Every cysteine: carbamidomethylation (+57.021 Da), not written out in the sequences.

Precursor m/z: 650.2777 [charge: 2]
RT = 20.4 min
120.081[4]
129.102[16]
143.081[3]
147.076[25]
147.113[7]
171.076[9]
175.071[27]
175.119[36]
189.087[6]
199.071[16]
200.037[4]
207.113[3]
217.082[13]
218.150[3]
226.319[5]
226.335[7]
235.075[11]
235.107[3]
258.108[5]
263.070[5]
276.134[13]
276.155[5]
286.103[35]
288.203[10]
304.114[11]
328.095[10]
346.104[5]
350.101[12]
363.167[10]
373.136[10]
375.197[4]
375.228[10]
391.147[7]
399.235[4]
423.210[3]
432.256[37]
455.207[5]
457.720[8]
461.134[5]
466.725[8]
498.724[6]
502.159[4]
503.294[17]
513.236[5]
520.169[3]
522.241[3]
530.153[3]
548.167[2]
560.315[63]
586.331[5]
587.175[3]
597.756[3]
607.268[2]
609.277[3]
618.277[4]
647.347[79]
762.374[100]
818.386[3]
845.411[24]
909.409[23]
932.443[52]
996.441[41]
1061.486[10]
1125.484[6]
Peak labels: y1 at 175.12 | y2 at 288.20 | y4 at 432.26 | y5 at 503.29 | y6 at 560.32 | y7 at 647.35 | y8 at 762.37 | y9 at 909.41 | y9²⁺ at 455.21 | y10 at 996.44 | y10²⁺ at 498.72 | y11 at 1125.48 | b2 at 175.07 | b3 at 304.11 | b4 at 391.15 | y9-CH4SO at 845.41 | y9-CH4SO²⁺ at 423.21 | y10-CH4SO at 932.44 | y10-CH4SO²⁺ at 466.73 | y11-CH4SO at 1061.49 | y12-H2O²⁺ at 597.76 | b3-H2O at 286.10 | b4-H2O at 373.14 | b5-H2O at 520.17 | a2 at 147.08 | p-CH4SO²⁺ at 618.28 | internal SE-CO at 189.09 | internal SE-H2O at 199.07 | internal SE at 217.08 | internal SM(ox) at 235.08 | internal M(ox)D at 263.07 | internal SM(ox)D at 350.10
Proposed peptide: SSESM(ox)DSGAGSIR
Match confidence: high, 99%
Modified residues: oxidation on M5
Theoretical neutral mass: 1298.5409 Da
Error: -0.0 ppm
Cleavages seen: 10 of 12
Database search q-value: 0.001
Neutral mass: 1298.541 Da
Termini: one end was not made by the enzyme
Residues whose order the peaks leave open: G10-S11

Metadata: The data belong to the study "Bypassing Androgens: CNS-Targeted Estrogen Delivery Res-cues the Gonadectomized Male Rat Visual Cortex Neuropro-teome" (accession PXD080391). Derived from Rattus norvegicus. Experimental condition: strain: Brown Norway; material: visual cortex; treatment: orchiectomy. Protease used: trypsin. The mass spectrometer was Orbitrap Exploris 480.